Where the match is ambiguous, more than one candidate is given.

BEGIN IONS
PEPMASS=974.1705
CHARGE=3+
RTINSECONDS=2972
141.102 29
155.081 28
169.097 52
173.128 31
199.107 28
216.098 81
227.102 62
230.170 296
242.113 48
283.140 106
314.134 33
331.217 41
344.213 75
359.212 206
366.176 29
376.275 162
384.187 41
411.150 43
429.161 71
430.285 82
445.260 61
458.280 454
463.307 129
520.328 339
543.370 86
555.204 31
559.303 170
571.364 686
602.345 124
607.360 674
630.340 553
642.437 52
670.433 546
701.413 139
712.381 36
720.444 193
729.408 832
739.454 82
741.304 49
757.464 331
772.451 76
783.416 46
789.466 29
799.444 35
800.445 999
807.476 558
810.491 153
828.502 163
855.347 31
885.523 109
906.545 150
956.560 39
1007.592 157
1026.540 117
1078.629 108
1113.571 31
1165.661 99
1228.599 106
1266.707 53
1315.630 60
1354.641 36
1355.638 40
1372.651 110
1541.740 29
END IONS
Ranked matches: {"(tmt)-NTNAVAPESDSGPANTSATVSISGSK(tmt)": "99%"}
Chemical formula: C115[13C]8H204N32[15N]2O47
Calculated monoisotopic mass: 2919.4827 Da
Mass error: +2.4 ppm
Intensity explained: 68%
Protein match: G-protein coupled receptor moody (moody, Q9W534)
Position in protein: 635-660
Precursor neutral mass: 2919.490 Da
Peak identities:
800.445: b6
729.408: b5
607.360: y4
807.476: y6
630.340: b4
520.328: y3
230.170: intact tag
720.444: y5
559.303: b3
376.275: y1
1007.592: y8
906.545: y7
701.413: a5
463.307: y2
602.345: a4
1026.540: b8
1372.651: b12
1078.629: y9
1228.599: b10
283.140: internal PAN
1165.661: y10
216.098: internal TN
772.451: a6
344.213: b1
429.161: internal PESD
227.102: internal PE
445.260: b2
1315.630: b11
1266.707: y11
169.097: internal AP
242.113: internal SGP
783.416: b6-NH3
384.187: internal PANT
1355.638: b12-H2O M+1
1354.641: b12-H2O
712.381: b5-NH3
314.134: internal PES
1113.571: b9
789.466: y6-H2O
141.102: internal AP-CO
155.081: internal GP
199.107: internal PE-CO

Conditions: The sample originates from Drosophila melanogaster. Sample details: run type: fraction series; strain: w1118; material: thorax (skeletal muscle), male; mixed conditions: age 1 week and 8 weeks; fraction: 9. Proteins were subjected to digestion with trypsin. Fragmentation: HCD; instrument: Orbitrap Fusion.